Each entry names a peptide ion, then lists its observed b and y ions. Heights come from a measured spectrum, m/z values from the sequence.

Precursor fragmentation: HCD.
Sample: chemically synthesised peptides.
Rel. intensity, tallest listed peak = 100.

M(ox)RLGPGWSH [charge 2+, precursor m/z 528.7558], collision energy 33
156.077 : 100 <y1+>
243.109 : 30 <y2+>
451.221 : 2 <b8++>
474.249 : 4 <b4+>
583.262 : 3 <y5+>
628.324 : 7 <b6+>
753.368 : 2 <y7+>
814.403 : 10 <b7+>
901.435 : 15 <b8+>

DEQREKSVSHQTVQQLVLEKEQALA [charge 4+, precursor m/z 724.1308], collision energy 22
203.139 : 11 <y2+>
274.176 : 2 <y3+>
451.253 : 4 <y8++>
500.787 : 1 <y9++>
531.277 : 1 <y5+>
551.604 : 4 <b14+++>
594.291 : 37 <b15+++>
631.985 : 49 <b16+++>
641.350 : 1 <y17+++>
659.372 : 5 <y6+>
662.816 : 1 <b11++>
665.008 : 29 <b17+++>
685.388 : 1 <y12++>
702.703 : 7 <b18+++>
703.383 : 4 <y19+++>
713.339 : 1 <b12++>
745.717 : 4 <b19+++>
762.874 : 5 <b13++>
788.415 : 10 <y7+>
788.415 : 10 <b20+++>
826.903 : 9 <b14++>
831.430 : 4 <b21+++>
874.116 : 15 <b22+++>
890.932 : 25 <b15++>
897.795 : 100 <b23+++>
901.499 : 24 <y8+>
935.489 : 78 <b24+++>
947.474 : 19 <b16++>
997.008 : 13 <b17++>
1000.567 : 9 <y9+>
1053.551 : 2 <b18++>
1113.651 : 2 <y10+>
1118.072 : 3 <b19++>

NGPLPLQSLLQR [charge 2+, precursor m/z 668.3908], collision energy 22
172.072 : 2 <b2+>
175.119 : 7 <y1+>
269.124 : 13 <b3+>
303.178 : 3 <y2+>
382.208 : 22 <b4+>
416.262 : 7 <y3+>
477.790 : 28 <y8++>
582.859 : 48 <y10++>
611.369 : 19 <y11++>
616.378 : 14 <y5+>
744.436 : 8 <y6+>
954.573 : 100 <y8+>
1067.657 : 2 <y9+>

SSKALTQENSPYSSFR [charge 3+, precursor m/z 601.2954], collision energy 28
175.071 : 5 <b2+>
175.119 : 10 <y1+>
374.203 : 8 <b4+>
378.687 : 62 <y6++>
409.219 : 9 <y3+>
422.203 : 8 <y7++>
480.243 : 7 <b9++>
487.287 : 19 <b5+>
496.251 : 30 <y4+>
523.759 : 33 <b10++>
588.335 : 9 <b6+>
659.315 : 30 <y5+>
716.394 : 10 <b7+>
756.367 : 100 <y6+>
814.384 : 6 <b15++>
843.400 : 26 <y7+>
845.436 : 16 <b8+>
957.442 : 13 <y8+>
959.479 : 10 <b9+>
1046.511 : 8 <b10+>
1086.485 : 9 <y9+>

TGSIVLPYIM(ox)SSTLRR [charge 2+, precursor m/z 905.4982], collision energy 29
175.119 : 52 <y1+>
246.108 : 14 <b3+>
359.193 : 47 <b4+>
458.261 : 100 <b5+>
571.345 : 31 <b6+>
620.329 : 66 <y10++>
676.871 : 63 <y11++>
719.416 : 10 <y6+>
726.406 : 14 <y12++>
782.948 : 10 <y13++>
1239.651 : 92 <y10+>
1352.735 : 18 <y11+>
1635.877 : 13 <b15+>

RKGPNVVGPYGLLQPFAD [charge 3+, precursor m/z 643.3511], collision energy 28
134.045 : 5 <y1+>
205.082 : 11 <y2+>
285.203 : 1 <b2+>
326.698 : 1 <b6++>
352.150 : 3 <y3+>
376.232 : 1 <b7++>
404.743 : 1 <b8++>
449.203 : 35 <y4+>
453.269 : 1 <b9++>
534.801 : 2 <b10++>
553.320 : 1 <b5+>
563.312 : 11 <b11++>
577.262 : 1 <y5+>
619.854 : 42 <b12++>
652.389 : 2 <b6+>
676.396 : 23 <b13++>
740.425 : 100 <b14++>
751.457 : 4 <b7+>
788.952 : 2 <b15++>
808.479 : 1 <b8+>
862.486 : 12 <b16++>
898.004 : 1 <b17++>
1068.595 : 1 <b10+>
1125.616 : 1 <b11+>
1238.700 : 1 <b12+>
1351.784 : 1 <b13+>

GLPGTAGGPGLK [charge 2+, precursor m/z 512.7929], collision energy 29
147.113 : 1 <y1+>
171.113 : 2 <b2+>
260.197 : 1 <y2+>
268.166 : 1 <b3+>
300.179 : 1 <y7++>
317.218 : 1 <y3+>
325.187 : 1 <b4+>
350.703 : 1 <y8++>
379.214 : 1 <y9++>
414.271 : 1 <y4+>
426.235 : 1 <b5+>
427.740 : 100 <y10++>
471.293 : 1 <y5+>
497.272 : 1 <b6+>
528.314 : 4 <y6+>
554.293 : 1 <b7+>
599.351 : 3 <y7+>
700.399 : 4 <y8+>
708.367 : 1 <b9+>
757.420 : 7 <y9+>
854.473 : 8 <y10+>

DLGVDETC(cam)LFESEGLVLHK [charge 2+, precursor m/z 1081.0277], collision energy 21
229.118 : 25 <b2+>
284.172 : 58 <y2+>
286.140 : 55 <b3+>
385.208 : 30 <b4+>
397.256 : 72 <y3+>
496.324 : 25 <y4+>
500.235 : 19 <b5+>
629.278 : 35 <b6+>
666.430 : 52 <y6+>
730.325 : 38 <b7+>
795.472 : 20 <y7+>
831.414 : 29 <y14++>
882.504 : 57 <y8+>
888.927 : 50 <y15++>
890.356 : 22 <b8+>
966.972 : 79 <y17++>
1003.440 : 41 <b9+>
1007.975 : 32 <b18++>
1011.547 : 100 <y9+>
1023.514 : 81 <y18++>
1150.509 : 38 <b10+>
1158.615 : 96 <y10+>
1271.699 : 36 <y11+>
1279.551 : 32 <b11+>
1431.730 : 60 <y12+>
1532.778 : 54 <y13+>
1764.800 : 23 <b16+>
1776.847 : 40 <y15+>
1877.884 : 24 <b17+>

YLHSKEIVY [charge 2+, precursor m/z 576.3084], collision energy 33
182.081 : 100 <y1+>
277.155 : 23 <b2+>
281.150 : 45 <y2+>
379.695 : 19 <b6++>
414.214 : 64 <b3+>
436.237 : 37 <b7++>
438.235 : 59 <y7++>
485.771 : 26 <b8++>
494.777 : 15 <y8++>
501.246 : 21 <b4+>
629.341 : 22 <b5+>
651.371 : 11 <y5+>
738.403 : 15 <y6+>
758.383 : 78 <b6+>
871.467 : 89 <b7+>
875.462 : 34 <y7+>
970.536 : 24 <b8+>

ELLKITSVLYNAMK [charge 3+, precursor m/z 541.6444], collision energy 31
147.113 : 16 <y1+>
243.134 : 3 <b2+>
278.153 : 10 <y2+>
349.190 : 11 <y3+>
356.218 : 3 <b3+>
370.194 : 10 <y6++>
463.233 : 30 <y4+>
597.397 : 3 <b5+>
626.297 : 100 <y5+>
634.358 : 4 <y11++>
739.381 : 79 <y6+>
785.477 : 9 <b7+>
838.449 : 12 <y7+>
884.545 : 5 <b8+>
925.481 : 6 <y8+>

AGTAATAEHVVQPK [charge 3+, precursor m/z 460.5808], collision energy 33
129.066 : 48 <b2+>
147.113 : 54 <y1+>
230.114 : 25 <b3+>
244.166 : 100 <y2+>
301.151 : 9 <b4+>
354.214 : 22 <y6++>
372.224 : 12 <y3+>
454.253 : 25 <y8++>
471.293 : 15 <y4+>
504.777 : 34 <y9++>
540.296 : 34 <y10++>
570.361 : 17 <y5+>
575.814 : 12 <y11++>
707.420 : 22 <y6+>
907.500 : 19 <y8+>
1008.547 : 9 <y9+>

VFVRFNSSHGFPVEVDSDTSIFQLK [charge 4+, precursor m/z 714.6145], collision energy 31
147.113 : 16 <y1+>
247.144 : 3 <b2+>
260.197 : 18 <y2+>
268.166 : 3 <y4++>
388.255 : 10 <y3+>
418.747 : 4 <y7++>
426.884 : 3 <b11+++>
535.324 : 42 <y4+>
537.778 : 7 <b9++>
566.288 : 24 <b10++>
568.295 : 3 <b15+++>
626.825 : 5 <y11++>
639.823 : 62 <b11++>
640.323 : 53 <y17+++>
648.408 : 23 <y5+>
688.349 : 16 <b12++>
707.673 : 3 <b19+++>
735.440 : 34 <y6+>
737.883 : 48 <b13++>
789.406 : 3 <y14++>
802.404 : 100 <b14++>
836.488 : 22 <y7+>
851.939 : 17 <b15++>
909.452 : 24 <b16++>
937.489 : 6 <b8+>
951.515 : 14 <y8+>
952.968 : 4 <b17++>
1010.482 : 8 <b18++>
1038.547 : 11 <y9+>
1074.548 : 7 <b9+>
1153.573 : 9 <y10+>
1252.642 : 3 <y11+>
1278.638 : 17 <b11+>

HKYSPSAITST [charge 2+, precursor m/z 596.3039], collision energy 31
120.066 : 14 <y1+>
207.098 : 54 <y2+>
266.161 : 23 <b2+>
308.145 : 31 <y3+>
350.674 : 3 <b6++>
386.193 : 66 <b7++>
421.229 : 4 <y4+>
442.735 : 57 <b8++>
492.266 : 2 <y5+>
493.259 : 47 <b9++>
516.257 : 13 <b4+>
527.774 : 20 <y10++>
536.775 : 16 <b10++>
613.309 : 1 <b5+>
676.351 : 5 <y7+>
700.341 : 8 <b6+>
763.383 : 1 <y8+>
771.378 : 72 <b7+>
884.462 : 100 <b8+>
985.510 : 28 <b9+>
1054.542 : 6 <y10+>
1072.542 : 3 <b10+>

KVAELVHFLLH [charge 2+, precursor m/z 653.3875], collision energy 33
156.077 : 100 <y1+>
228.171 : 5 <b2+>
269.161 : 18 <y2+>
299.208 : 3 <b3+>
333.690 : 1 <y5++>
382.245 : 5 <y3+>
389.235 : 9 <b7++>
428.250 : 2 <b4+>
439.766 : 1 <y7++>
462.769 : 7 <b8++>
519.311 : 4 <b9++>
529.313 : 7 <y4+>
539.806 : 5 <y9++>
541.334 : 3 <b5+>
589.340 : 3 <y10++>
640.403 : 4 <b6+>
666.372 : 12 <y5+>
765.441 : 6 <y6+>
777.462 : 4 <b7+>
878.525 : 4 <y7+>
924.530 : 7 <b8+>
1007.567 : 3 <y8+>
1037.614 : 7 <b9+>
1078.604 : 9 <y9+>
1150.698 : 6 <b10+>
1177.673 : 3 <y10+>